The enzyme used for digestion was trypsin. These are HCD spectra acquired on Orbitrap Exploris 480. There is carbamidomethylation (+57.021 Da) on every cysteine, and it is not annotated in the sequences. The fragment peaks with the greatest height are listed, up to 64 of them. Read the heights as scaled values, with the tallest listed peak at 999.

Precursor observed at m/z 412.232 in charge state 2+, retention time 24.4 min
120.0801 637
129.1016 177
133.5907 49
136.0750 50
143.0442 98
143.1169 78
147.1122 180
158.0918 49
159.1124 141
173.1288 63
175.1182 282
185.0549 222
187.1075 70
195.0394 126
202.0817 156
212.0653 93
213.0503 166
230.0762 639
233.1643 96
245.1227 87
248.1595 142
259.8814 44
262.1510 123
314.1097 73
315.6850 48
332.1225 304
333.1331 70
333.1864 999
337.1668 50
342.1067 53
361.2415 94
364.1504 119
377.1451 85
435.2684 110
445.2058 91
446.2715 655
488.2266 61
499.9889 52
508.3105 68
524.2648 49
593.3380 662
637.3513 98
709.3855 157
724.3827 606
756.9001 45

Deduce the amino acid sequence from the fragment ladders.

Precursor record: m/z 412.232 | charge 2+ | neutral mass 822.449 Da.

y series, C-terminal residue first, counted from water plus a proton (19.018):
y1 147.1122: +128.0944 = K
y2 248.1595: +101.0473 = T
y3 361.2415: +113.0820 = L/I
y4 508.3105: +147.0690 = F
y5 637.3513: +129.0408 = E
y6 724.3827: +87.0314 = S
Difference between MH+ and the last y ion: 99.07 = V

Peptide match VSEFLTK; calc. mass 822.449 Da. The ladders do not distinguish L from I.

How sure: almost certain
Peak labels:
- immonium F, 120.0801
- y6, 724.3827
- y1, 147.1122
- y1-18, 129.1016
- y2, 248.1595
- a2, 159.1124
- internal-SEF, 364.1504
- y5, 637.3513
- y3, 361.2415
- b4-18, 445.2058
- b2, 187.1075
- y4, 508.3105